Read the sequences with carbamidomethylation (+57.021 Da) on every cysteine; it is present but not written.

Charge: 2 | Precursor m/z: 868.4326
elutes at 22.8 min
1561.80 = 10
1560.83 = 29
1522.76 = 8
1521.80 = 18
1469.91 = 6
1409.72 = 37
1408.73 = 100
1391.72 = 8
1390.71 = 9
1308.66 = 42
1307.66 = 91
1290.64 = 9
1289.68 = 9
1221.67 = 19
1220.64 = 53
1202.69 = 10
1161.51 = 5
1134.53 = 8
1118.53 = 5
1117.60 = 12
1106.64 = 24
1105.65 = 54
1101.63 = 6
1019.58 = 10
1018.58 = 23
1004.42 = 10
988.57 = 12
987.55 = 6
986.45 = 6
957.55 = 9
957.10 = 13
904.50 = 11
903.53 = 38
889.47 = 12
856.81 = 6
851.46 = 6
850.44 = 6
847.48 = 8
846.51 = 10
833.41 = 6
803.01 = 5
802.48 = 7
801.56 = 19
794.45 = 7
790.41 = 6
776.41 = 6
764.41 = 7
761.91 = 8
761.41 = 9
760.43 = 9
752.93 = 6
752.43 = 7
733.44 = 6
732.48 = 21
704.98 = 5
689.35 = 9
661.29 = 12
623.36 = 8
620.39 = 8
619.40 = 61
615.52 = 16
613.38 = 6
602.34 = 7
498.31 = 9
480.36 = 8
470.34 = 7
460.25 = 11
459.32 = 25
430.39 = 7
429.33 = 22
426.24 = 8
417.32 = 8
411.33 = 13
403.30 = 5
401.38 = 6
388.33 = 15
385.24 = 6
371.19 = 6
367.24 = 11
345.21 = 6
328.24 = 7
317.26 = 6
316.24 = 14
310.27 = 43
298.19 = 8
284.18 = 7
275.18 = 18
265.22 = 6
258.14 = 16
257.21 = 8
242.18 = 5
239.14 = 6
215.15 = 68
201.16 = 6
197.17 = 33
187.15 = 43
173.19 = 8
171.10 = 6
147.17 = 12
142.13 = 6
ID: ITITSDSDGNICALQK (prob. 99%)
Elemental formula: C71H122N20O28S
Calculated monoisotopic mass: 1734.8458 Da
Mass error: +2.8 ppm
Matched intensity: 71%
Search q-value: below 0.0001
Source protein: Exosome complex component Rrp42 (rrp42, A9A5D0)
Protein positions: 220-235
Taxon: Nitrosopumilus maritimus
Measured neutral mass: 1734.851 Da
Fragment assignments:
* 147.17 = y1
* 275.18 = y2
* 388.33 = y3
* 459.32 = y4
* 619.40 = y5
* 732.48 = y6
* 846.51 = y7
* 903.53 = y8
* 1018.58 = y9
* 1105.65 = y10
* 1220.64 = y11
* 1307.66 = y12
* 1408.73 = y13
* 704.98 = y13++
* 1521.80 = y14
* 215.15 = b2
* 328.24 = b3
* 429.33 = b4
* 833.41 = b8
* 1004.42 = b10
* 1117.60 = b11
* 257.21 = y2-H2O
* 258.14 = y2-NH3
* 602.34 = y5-NH3
* 1202.69 = y11-H2O
* 1289.68 = y12-H2O
* 1290.64 = y12-NH3
* 1390.71 = y13-H2O
* 752.43 = y14-H2O++
* 197.17 = b2-H2O
* 310.27 = b3-H2O
* 411.33 = b4-H2O
* 498.31 = b5-H2O
* 613.38 = b6-H2O
* 986.45 = b10-H2O
* 187.15 = a2
* 401.38 = a4
* 430.39 = b4 M+1
* 620.39 = y5 M+1
* 733.44 = y6 M+1
* 904.50 = y8 M+1
* 1019.58 = y9 M+1
* 1106.64 = y10 M+1
* 1118.53 = b11 M+1
* 1221.67 = y11 M+1
* 1308.66 = y12 M+1
* 1409.72 = y13 M+1
* 1522.76 = y14 M+1

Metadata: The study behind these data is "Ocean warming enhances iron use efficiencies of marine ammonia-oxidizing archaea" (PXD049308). The origin of the sample is Nitrosopumilus maritimus SCM1. Conditions of this sample: strain: SCM1; material: whole cells; medium: trace metal clean medium with 1 mM ammonia. Proteins were digested with trypsin. Run on Orbitrap Fusion. Fragments were measured at unit resolution, so match them within 0.5 m/z.